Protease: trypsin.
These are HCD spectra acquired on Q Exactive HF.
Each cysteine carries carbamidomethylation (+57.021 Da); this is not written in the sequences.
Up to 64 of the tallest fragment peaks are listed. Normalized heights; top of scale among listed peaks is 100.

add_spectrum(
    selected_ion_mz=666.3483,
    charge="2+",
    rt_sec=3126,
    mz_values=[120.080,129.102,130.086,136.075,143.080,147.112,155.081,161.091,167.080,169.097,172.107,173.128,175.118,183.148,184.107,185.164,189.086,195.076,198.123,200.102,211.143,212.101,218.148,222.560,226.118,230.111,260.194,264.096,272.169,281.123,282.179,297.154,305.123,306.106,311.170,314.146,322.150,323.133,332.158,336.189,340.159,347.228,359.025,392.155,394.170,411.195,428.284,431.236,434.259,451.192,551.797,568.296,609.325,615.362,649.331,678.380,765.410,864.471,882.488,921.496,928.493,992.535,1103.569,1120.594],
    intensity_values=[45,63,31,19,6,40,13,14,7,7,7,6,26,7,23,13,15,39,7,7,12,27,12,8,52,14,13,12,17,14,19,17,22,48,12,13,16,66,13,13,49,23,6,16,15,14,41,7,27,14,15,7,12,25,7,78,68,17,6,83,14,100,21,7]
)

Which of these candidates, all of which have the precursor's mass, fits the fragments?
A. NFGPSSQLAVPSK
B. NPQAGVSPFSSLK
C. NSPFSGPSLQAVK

Chosen: B (NPQAGVSPFSSLK). Matched b and y fragment ions: 2 for A, 14 for B and 2 for C.

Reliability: 0.99
Labelled peaks: 147.112 -> y1 | 260.194 -> y2 | 347.228 -> y3 | 434.259 -> y4 | 678.380 -> y6 | 765.410 -> y7 | 864.471 -> y8 | 921.496 -> y9 | 992.535 -> y10 | 1120.594 -> y11 | 609.325 -> y12++ | 212.101 -> b2 | 340.159 -> b3 | 411.195 -> b4 | 129.102 -> y1-H2O | 130.086 -> y1-NH3 | 1103.569 -> y11-NH3 | 551.797 -> y11-H2O++ | 195.076 -> b2-NH3 | 322.150 -> b3-H2O | 323.133 -> b3-NH3 | 394.170 -> b4-NH3 | 451.192 -> b5-NH3 | 184.107 -> a2 | 172.107 -> int(QA-CO) | 198.123 -> int(PQ-CO) | 200.102 -> int(QA) | 226.118 -> int(PQ) | 297.154 -> int(PQA) | 314.146 -> int(SPF-H2O) | 332.158 -> int(SPF) | 120.080 -> Imm-F